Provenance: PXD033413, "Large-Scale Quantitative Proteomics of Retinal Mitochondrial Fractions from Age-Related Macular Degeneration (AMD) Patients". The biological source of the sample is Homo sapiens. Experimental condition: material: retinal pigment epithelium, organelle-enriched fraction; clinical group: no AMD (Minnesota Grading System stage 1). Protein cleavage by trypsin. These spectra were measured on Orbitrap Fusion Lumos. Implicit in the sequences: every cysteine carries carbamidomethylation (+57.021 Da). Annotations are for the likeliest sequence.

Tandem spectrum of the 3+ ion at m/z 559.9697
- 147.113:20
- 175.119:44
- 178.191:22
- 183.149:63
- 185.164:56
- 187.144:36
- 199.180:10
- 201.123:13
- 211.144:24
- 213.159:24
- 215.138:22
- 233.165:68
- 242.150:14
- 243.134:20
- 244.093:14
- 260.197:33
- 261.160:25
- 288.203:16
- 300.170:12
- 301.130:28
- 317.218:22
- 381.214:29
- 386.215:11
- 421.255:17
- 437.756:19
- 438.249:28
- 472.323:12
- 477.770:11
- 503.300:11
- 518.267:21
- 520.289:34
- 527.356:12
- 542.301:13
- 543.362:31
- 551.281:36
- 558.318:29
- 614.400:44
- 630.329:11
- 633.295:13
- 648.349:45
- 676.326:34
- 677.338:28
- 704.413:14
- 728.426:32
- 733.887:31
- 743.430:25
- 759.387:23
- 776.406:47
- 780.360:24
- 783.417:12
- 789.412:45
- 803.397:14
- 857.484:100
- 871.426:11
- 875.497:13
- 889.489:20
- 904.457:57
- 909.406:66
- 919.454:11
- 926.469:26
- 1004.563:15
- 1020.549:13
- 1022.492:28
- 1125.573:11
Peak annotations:
m/z 175.119: y1 +R
m/z 288.203: y2 +L
m/z 520.289: y4 +TM
m/z 648.349: y5 +Q
m/z 776.406: y6 +Q
m/z 889.489: y7 +L
m/z 676.326: b6
m/z 789.412: b7 +L
m/z 630.329: b11²⁺
m/z 759.387: y6-NH3
Candidate sequences:
- PSTKDFLLQQTMLR: confident, 99%
Modified residues: none
Chemical formula: C74H124N20O22S
Bonds covered: 8 of 13
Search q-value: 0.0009
Organism: Homo sapiens
Neutral mass: 1676.887 Da
Peptide ends: one end was not made by the enzyme